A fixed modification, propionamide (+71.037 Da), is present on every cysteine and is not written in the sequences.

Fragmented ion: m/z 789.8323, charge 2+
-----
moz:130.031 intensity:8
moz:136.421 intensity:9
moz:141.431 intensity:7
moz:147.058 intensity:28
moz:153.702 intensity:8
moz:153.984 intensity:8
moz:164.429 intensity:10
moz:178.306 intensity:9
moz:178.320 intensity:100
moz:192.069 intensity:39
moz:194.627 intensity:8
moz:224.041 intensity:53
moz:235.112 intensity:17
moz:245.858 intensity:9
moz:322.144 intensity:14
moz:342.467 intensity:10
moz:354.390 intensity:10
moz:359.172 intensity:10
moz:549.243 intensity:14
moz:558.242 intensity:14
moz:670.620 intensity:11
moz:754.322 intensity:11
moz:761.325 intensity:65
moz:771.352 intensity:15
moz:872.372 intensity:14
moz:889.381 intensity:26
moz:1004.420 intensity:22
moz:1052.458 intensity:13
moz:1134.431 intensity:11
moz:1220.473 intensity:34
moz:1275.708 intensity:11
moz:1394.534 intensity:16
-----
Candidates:
  IACSEDQPDNEMR: 99%
Precursor mass error: +3.2 ppm; Cleavages seen: 6 of 12; Measured neutral mass: 1577.650 Da; Peptide ends: one end was not made by the enzyme; Stretches of unproven order: I1-A2, S4-E5, P8-D9, N10-R13
Fragment assignments: 359.172 b3, 549.243 y4, 761.325 y6, 872.372 y7-17, 889.381 y7, 1004.420 y8, 1220.473 y10, 1394.534 y11

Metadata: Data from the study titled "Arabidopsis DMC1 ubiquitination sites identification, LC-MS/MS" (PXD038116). Experimental condition: organism: Arabidopsis thaliana; material: recombinant DMC1 protein purified from Escherichia coli; treatment: in vitro ubiquitination assay. Proteolytic enzyme: trypsin. For these measurements the instrument was Orbitrap Fusion Lumos.